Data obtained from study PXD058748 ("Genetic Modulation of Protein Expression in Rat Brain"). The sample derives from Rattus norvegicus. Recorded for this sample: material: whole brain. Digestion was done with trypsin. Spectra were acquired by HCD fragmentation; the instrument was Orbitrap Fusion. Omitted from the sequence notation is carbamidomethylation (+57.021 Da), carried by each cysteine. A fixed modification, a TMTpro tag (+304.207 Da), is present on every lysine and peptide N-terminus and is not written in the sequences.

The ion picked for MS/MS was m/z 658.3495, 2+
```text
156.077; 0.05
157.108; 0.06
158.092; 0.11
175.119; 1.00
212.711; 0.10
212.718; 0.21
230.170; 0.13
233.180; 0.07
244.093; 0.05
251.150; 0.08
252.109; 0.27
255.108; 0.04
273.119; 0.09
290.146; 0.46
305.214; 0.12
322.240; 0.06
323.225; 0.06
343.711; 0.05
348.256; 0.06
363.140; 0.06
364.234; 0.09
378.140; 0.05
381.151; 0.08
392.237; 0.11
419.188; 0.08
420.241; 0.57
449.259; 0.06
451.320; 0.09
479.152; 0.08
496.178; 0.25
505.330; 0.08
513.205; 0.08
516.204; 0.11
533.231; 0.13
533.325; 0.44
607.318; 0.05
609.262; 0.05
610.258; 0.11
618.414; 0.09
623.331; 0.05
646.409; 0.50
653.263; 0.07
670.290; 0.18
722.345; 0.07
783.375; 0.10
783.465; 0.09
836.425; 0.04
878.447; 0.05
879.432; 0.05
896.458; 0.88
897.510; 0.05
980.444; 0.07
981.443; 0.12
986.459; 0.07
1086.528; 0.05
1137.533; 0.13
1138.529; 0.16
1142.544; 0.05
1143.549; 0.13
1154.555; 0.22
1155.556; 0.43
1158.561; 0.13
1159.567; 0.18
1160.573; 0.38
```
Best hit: DLLHNEDR (confidence 99%)
Mods: only the fixed ones
Explained intensity: 64%
Organism: Rattus norvegicus
Order not fixed by the main ion series: none
Labelled peaks:
y1-H2O	157.108
y1-NH3	158.092
y1	175.119
int NE	244.093
int LH	251.150
int HN	252.109
y2-NH3	273.119
y2	290.146
tag ion	305.214
int HNE-H2O	363.140
int LLH	364.234
int HNE	381.151
b4++	392.237
y3	419.188
b1	420.241
b5++	449.259
int HNED	496.178
a2	505.330
y4-NH3	516.204
y4	533.231
b2	533.325
a3	618.414
b3	646.409
y5-NH3	653.263
y5	670.290
y6	783.375
b4	783.465
y7-H2O	878.447
y7-NH3	879.432
y7	896.458
b5	897.510